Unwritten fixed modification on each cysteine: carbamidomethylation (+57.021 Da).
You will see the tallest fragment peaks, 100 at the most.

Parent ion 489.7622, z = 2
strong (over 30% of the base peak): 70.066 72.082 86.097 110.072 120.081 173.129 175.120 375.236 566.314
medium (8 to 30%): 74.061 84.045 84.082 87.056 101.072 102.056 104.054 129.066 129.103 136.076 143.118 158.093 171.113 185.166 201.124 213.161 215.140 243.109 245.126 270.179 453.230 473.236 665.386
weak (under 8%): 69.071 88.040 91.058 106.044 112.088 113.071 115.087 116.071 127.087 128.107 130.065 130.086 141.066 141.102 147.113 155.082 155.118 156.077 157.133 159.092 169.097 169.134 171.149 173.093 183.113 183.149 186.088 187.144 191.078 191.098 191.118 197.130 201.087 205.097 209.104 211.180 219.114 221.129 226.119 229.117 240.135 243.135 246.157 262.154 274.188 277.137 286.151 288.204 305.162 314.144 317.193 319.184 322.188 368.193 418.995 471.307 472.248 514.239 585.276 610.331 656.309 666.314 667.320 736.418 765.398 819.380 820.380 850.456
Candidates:
1) GANAVLMFR, probability 0.99
Mods: none | Mass error: -1.9 ppm | Intensity explained: 50% | Cleavages seen: 7 of 8 | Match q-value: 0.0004 | Taxon: Streptomyces rimosus | Neutral mass: 977.510 Da | Residues the ladder does not order: G1-A2
Fragment matches: immonium V 72.082, immonium L/I 86.097, immonium N 87.056, a2 101.072, immonium M 104.054, immonium R-NH3 112.088, immonium F 120.081, b2 129.066, int(AV-CO) 143.118, y1-NH3 158.093, int(AV) 171.113, y1 175.120, int(VL-CO) 185.166, int(AN) 186.088, int(VL) 213.161, b3 243.109, a4 286.151, y2-NH3 305.162, b4 314.144, y2 322.188, y3 453.230, y4 566.314, y5 665.386, y6 736.418, y7 850.456

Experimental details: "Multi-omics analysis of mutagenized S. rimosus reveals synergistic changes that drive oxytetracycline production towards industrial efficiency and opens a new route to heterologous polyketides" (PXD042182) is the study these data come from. The analysed material came from Streptomyces rimosus subsp. rimosus. Recorded for this sample: material: cells. Proteolytic enzyme: trypsin. Acquisition was done on Q Exactive HF. The peak lists were processed by MaxQuant, which moves fragments of known charge to their 1+ m/z.